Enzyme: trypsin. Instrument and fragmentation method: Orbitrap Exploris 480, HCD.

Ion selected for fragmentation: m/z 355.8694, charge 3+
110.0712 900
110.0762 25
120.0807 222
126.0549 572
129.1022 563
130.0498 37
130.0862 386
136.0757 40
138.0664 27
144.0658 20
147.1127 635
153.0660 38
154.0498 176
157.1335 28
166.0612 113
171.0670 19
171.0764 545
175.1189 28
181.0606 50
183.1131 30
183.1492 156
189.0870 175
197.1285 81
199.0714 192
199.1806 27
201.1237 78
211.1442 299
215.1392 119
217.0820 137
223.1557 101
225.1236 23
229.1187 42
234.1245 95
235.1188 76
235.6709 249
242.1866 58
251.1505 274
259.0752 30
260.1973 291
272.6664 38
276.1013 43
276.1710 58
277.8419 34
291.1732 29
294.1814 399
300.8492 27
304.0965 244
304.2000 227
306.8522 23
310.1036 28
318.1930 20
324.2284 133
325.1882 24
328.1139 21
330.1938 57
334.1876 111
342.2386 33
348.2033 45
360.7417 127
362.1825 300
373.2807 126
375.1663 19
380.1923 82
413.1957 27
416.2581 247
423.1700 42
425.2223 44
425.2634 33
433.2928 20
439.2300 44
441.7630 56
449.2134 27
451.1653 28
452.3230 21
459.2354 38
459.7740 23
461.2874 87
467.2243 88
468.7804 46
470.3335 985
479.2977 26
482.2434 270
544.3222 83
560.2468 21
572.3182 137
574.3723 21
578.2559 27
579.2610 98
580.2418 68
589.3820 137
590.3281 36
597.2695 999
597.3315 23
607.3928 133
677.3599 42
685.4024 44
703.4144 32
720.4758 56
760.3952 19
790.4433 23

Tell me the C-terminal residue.
Lysine (K).

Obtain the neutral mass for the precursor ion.
Result 1064.586 Da; calc: (m/z − 1.00728) × 3.

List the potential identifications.
ESELHPLLK
Posterior probability: 99%
Not ruled out: none

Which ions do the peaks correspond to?
110.0712 is H immonium, 129.1022 is y1-H2O, 130.0862 is y1-NH3, 147.1127 is y1, 189.0870 is a2, 199.0714 is b2-H2O, 217.0820 is b2, 235.6709 is y4++, 242.1866 is y2-H2O, 260.1973 is y2, 304.2000 is y5++, 324.2284 is int(PLL), 328.1139 is b3-H2O, 348.2033 is int(LHP), 360.7417 is y6++, 362.1825 is int(ELH-H2O), 373.2807 is y3, 380.1923 is int(ELH), 416.2581 is y7-H2O++, 425.2634 is y7++, 452.3230 is y4-H2O, 459.7740 is y8-H2O++, 461.2874 is int(LHPL), 467.2243 is int(SELH), 468.7804 is y8++, 470.3335 is y4, 578.2559 is b5-H2O, 607.3928 is y5, 720.4758 is y6

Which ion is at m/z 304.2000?
m/z 304.2000 corresponds to y5++, i.e. the last 5 residues (HPLLK), charge 2+.

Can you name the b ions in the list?
b2.

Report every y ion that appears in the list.
y1, y2, y3, y4, y5, y6, y7 and y8.

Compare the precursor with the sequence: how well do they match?
Error -0.2 ppm vs. calculated m/z 355.8695.